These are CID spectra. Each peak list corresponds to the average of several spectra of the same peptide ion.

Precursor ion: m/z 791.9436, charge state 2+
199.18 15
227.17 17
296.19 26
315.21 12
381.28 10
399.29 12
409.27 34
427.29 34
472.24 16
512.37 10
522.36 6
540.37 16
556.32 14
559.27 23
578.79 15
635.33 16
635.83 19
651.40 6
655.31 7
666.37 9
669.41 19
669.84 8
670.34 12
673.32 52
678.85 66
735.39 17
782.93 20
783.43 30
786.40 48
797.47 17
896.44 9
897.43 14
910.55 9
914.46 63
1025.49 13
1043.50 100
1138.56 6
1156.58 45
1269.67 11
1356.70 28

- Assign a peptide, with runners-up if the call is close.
  LISLLEQINSHTSK
How sure: 0.99

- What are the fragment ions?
  472.24	y4
559.27	y5
673.32	y6
786.40	y7
914.46	y8
1043.50	y9
1156.58	y10
578.79	y10(2+)
1269.67	y11
635.33	y11(2+)
1356.70	y12
678.85	y12(2+)
735.39	y13(2+)
227.17	b2
427.29	b4
540.37	b5
669.41	b6
797.47	b7
910.55	b8
655.31	y6-H2O
896.44	y8-H2O
897.43	y8-NH3
1025.49	y9-H2O
1138.56	y10-H2O
669.84	y12-H2O(2+)
670.34	y12-NH3(2+)
296.19	b3-H2O
409.27	b4-H2O
522.36	b5-H2O
651.40	b6-H2O
199.18	a2
399.29	a4
512.37	a5
782.93	precursor-H2O(2+)
635.83	y11(2+) isotope
783.43	precursor-H2O(2+) isotope

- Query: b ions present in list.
  b2, b4, b5, b6, b7 and b8.